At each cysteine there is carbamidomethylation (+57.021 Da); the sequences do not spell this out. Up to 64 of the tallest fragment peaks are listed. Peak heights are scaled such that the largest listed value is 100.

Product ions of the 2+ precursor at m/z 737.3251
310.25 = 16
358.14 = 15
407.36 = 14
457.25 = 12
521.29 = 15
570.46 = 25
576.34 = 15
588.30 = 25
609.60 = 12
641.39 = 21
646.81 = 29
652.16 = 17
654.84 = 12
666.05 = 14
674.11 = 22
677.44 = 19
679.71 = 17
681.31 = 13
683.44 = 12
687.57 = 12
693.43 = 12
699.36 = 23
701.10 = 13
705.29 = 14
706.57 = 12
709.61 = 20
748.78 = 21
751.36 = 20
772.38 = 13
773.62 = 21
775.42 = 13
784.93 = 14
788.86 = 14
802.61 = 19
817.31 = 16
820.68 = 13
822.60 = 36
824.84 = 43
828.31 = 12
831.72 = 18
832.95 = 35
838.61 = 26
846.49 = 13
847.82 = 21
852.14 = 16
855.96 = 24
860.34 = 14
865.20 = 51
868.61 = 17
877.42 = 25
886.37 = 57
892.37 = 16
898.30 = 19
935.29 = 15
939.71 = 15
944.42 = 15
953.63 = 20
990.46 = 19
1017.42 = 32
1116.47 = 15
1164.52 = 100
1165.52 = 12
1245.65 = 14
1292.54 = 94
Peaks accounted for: y2 310.25 | y3 457.25 | y4 588.30 | y5 751.36 | y6 822.60 | y8 1116.47 | y9 1245.65 | b3 358.14 | b4 521.29 | b7 886.37 | b8 1017.42 | b9 1164.52 | b10 1292.54 | b6-H2O 705.29 | b9 isotope 1165.52
ID: DLEYMAYMFKY
Confidence: secure, 99%
Mass error: +0.0 ppm; Intensity explained: 34%; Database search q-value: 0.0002; From protein: Glyceraldehyde-3-phosphate dehydrogenase 1 (tdh1, P78958); Protein positions: 39-49

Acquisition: This one is from Schizosaccharomyces pombe OY26. Experimental condition: strain: oy26; material: whole cell lysate; extract: in-gel digest with AspN. Enzyme used for proteolysis: Asp-N. MS2 spectra: CID, acquired on LTQ Orbitrap Elite. Low-resolution MS/MS; allow 0.5 m/z on fragment masses.